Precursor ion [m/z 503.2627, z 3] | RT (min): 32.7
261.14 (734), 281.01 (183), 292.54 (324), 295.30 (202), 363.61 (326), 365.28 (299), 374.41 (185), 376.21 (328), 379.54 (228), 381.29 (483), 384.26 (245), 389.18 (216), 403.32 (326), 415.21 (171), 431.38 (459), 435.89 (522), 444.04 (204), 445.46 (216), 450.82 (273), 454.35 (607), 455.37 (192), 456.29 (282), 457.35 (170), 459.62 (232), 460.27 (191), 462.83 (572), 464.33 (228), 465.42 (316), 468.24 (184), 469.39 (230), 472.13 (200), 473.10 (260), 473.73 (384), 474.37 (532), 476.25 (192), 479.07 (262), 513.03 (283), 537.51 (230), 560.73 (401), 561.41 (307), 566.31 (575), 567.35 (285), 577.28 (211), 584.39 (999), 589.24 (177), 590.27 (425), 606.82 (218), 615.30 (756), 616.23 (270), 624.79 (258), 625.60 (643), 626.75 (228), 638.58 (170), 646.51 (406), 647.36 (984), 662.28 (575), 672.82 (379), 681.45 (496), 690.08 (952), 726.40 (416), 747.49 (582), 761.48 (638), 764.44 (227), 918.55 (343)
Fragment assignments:
mz,ion
584.39,b(6)
647.36,y(6)
261.14,y(2)
761.48,y(7)
747.49,b(7)
462.83,y(8)(2+)
681.45,b(13)(2+)
381.29,y(7)(2+)
431.38,b(8)(2+)
590.27,y(5)
918.55,b(9)
376.21,y(3)
365.28,b(7)-H2O(2+)
450.82,b(9)-H2O(2+)
624.79,y(12)-H2O(2+) or b(12)(2+)
384.26,b(4)
374.41,b(7)(2+)
Matches: {"KLAAVTYNGVDN[+0.9840]NK": 0.75, "KLAAVTYNGVDNN[+0.9840]K": 0.10, "KLAAVTYN[+0.9840]GVDNNK": 0.10}

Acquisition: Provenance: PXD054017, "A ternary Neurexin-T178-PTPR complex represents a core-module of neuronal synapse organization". The study's record names Mus musculus and Rattus norvegicus. Multi-epitope affinity purifications with many antibodies against synaptic proteins, using solubilized mouse brain membranes, were analysed by label-free MS to map trans-synaptic protein networks; IgG and target-knockout APs serve as negative controls. Knockdown of the tetraspanin T178B in cultured neurons tested its role in the Neurexin-T178-PTPR core module. The digesting enzyme was trypsin. The fragmentation method was CID. Fragment masses are of low resolution, good to about 0.5 m/z.